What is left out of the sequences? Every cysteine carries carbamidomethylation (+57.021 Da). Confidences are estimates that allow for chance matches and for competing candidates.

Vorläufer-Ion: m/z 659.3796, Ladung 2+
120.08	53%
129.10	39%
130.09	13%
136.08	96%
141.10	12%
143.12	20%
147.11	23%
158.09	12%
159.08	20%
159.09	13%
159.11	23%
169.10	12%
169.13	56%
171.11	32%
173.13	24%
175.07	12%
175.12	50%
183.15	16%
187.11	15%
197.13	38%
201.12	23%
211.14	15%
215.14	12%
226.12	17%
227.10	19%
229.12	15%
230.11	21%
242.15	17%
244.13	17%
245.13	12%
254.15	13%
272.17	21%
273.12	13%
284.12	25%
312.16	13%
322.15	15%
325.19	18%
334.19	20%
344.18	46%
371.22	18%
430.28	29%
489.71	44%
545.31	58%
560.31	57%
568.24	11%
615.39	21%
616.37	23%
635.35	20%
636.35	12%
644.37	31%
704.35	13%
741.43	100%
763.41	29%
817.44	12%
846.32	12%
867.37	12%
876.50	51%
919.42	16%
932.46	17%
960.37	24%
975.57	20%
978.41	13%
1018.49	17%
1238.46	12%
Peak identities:
- y1 +R, 175.12
- y2 +P, 272.17
- y5 +YTV, 635.35
- y6 +Q, 763.41
- y7 +L, 876.50
- y8 +V, 975.57
- b2 +VA, 171.11
- b3 +A, 242.15
- y1-17, 158.09
- b4-18, 325.19
- a2, 143.12
- internal AAT-18, 226.12
- internal AAT, 244.13
- imm(Y), 136.08
Assignment: VAATVLQYTVPR (99%)
PTMs: none
Monoisotopic mass: 1316.7452 Da
Precursor error: -0.4 ppm
Bond coverage: 8 of 11
Source protein: Uncharacterized protein (SEUCBS140593_009807, A0ABP0CY33)
Position in protein: 528-539
Precursor neutral mass: 1316.745 Da
Likely interfering peptide: DSVEHYDNYDPVDLAAR [z=3] - y4 430.28, y5 545.31, b5 568.24, y6 644.37, y7 741.43, b8 960.37, b10 1238.46

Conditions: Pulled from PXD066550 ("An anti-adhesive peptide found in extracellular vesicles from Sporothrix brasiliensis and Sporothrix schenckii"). organism=Sporothrix sp. Digest: trypsin. Run on Orbitrap Exploris 480, fragmented with HCD.